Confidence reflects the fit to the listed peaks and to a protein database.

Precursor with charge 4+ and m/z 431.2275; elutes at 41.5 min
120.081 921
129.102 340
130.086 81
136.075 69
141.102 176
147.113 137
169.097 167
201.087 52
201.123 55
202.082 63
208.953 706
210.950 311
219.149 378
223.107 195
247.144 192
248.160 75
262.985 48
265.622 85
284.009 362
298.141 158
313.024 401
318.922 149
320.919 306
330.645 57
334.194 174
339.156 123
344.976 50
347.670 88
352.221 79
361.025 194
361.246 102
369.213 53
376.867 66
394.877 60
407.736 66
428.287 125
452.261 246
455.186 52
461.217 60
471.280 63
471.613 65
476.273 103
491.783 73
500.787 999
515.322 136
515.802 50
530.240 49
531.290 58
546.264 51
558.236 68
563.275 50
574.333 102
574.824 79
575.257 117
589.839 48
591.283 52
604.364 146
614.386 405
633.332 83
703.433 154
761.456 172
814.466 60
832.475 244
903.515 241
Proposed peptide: MKNSNFPAEVKDLTK - 99%
Elemental formula: C75H124N20O24S
Theoretical neutral mass: 1720.8818 Da
Precursor error: -0.5 ppm
Matched intensity: 43%
Source protein: Dedicator of cytokinesis protein 10 (DOCK10, Q96BY6)
Residues: 1645-1659
Organism: Homo sapiens
Residues the ladder does not order: M1-S4
Marked peaks:
120.081 921 imm. F
129.102 340 y(1)-18
130.086 81 y(1)-17
136.075 69 ?
141.102 176 ?
147.113 137 y(1)
169.097 167 ?
201.087 52 ?
201.123 55 ?
202.082 63 ?
208.953 706 ?
210.950 311 ?
219.149 378 ?
223.107 195 ?
247.144 192 ?
248.160 75 y(2)
262.985 48 ?
265.622 85 ?
284.009 362 ?
298.141 158 internal PAE
313.024 401 ?
318.922 149 ?
320.919 306 ?
330.645 57 ?
334.194 174 y(9)^3
339.156 123 ?
344.976 50 ?
347.670 88 ?
352.221 79 y(6)^2
361.025 194 ?
361.246 102 y(3)
369.213 53 ?
376.867 66 ?
394.877 60 ?
407.736 66 y(7)-18^2
428.287 125 ?
452.261 246 y(8)^2
455.186 52 ?
461.217 60 b(4)
471.280 63 ?
471.613 65 ?
476.273 103 y(4)
491.783 73 y(9)-18^2
500.787 999 y(9)^2
515.322 136 ?
515.802 50 ?
530.240 49 ?
531.290 58 ?
546.264 51 ?
558.236 68 b(5)-17
563.275 50 ?
574.333 102 ?
574.824 79 ?
575.257 117 b(5)
589.839 48 ?
591.283 52 ?
604.364 146 y(5)
614.386 405 ?
633.332 83 ?
703.433 154 y(6)
761.456 172 ?
814.466 60 y(7)-18
832.475 244 y(7)
903.515 241 y(8)

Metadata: The sample material stems from Homo sapiens. Tandem mass spectra were obtained by HCD.